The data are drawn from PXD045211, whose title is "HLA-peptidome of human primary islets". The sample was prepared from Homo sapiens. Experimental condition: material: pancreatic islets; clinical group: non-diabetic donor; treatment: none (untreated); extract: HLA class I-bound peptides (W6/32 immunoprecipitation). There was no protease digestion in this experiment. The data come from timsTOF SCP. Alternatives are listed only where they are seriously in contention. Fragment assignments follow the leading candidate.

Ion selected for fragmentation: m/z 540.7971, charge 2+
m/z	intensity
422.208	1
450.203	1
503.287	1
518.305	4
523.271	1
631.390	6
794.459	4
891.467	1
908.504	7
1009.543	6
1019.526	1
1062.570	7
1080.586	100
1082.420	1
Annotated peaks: 518.305: y4 | 631.390: y5 +I | 794.459: y6 +Y | 908.504: y7 +N | 1009.543: y8 +T | 450.203: b4 | 891.467: y7-NH3 | 422.208: a4 | 1080.586: precursor
Assignment: ATNYITRNK - 99%
Mods: none
Chemical formula: C46H77N15O15
Calculated monoisotopic mass: 1079.5724 Da
Share of listed intensity explained: 92%
Cleavages seen: 5 of 8
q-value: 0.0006
From protein: Pescadillo homolog (PES1, O00541)
Residues: 14-22
Neutral mass: 1079.580 Da